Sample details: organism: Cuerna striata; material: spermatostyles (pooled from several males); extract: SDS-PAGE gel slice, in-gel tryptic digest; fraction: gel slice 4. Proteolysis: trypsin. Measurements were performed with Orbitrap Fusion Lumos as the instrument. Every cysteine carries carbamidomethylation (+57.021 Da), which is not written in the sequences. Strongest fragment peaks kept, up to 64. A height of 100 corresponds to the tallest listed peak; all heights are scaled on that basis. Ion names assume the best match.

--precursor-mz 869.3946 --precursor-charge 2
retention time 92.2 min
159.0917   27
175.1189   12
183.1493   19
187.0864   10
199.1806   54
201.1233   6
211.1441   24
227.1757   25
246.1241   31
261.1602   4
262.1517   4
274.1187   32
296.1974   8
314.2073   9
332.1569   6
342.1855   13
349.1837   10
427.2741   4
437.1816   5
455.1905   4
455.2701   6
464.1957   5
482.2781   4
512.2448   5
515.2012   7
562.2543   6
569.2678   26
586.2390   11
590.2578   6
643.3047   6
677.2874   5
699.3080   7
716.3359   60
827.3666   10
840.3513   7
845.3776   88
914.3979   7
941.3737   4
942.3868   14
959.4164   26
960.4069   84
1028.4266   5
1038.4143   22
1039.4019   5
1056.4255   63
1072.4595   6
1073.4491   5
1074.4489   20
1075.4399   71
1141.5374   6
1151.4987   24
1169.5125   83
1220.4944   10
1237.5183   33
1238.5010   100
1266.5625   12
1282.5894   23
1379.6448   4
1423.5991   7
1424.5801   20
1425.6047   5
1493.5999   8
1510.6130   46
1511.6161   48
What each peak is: 175.12 is y1 +R, 262.15 is y2 +S, 349.18 is y3 +S, 512.24 is y4 +Y, 569.27 is y5 +G, 716.34 is y6 +F, 845.38 is y7 +E, 960.41 is y8 +N(deam), 1075.44 is y9 +D, 1238.50 is y10 +Y, 1424.58 is y11 +W, 1511.62 is y12 +S, 227.18 is b2 +LI, 314.21 is b3 +S, 1169.51 is b9, 332.16 is y3-NH3, 699.31 is y6-NH3, 827.37 is y7-H2O, 942.39 is y8-H2O, 1220.49 is y10-H2O, 1493.60 is y12-H2O, 296.20 is b3-H2O, 482.28 is b4-H2O, 1151.50 is b9-H2O, 199.18 is a2, 201.12 is internal IS, 246.12 is internal SW-CO, 274.12 is internal SW, 437.18 is internal SWY, 455.19 is internal FGYS, 159.09 is W immonium
Interpretation: LISWYDN(deam)EFGYSSR [confident]
Formula: C80H108N18O26; Theoretical neutral mass: 1736.7682 Da; Share of listed intensity explained: 68%; Cleavages seen: 12 of 13; Precursor neutral mass: 1736.775 Da; Residues whose order the peaks leave open: none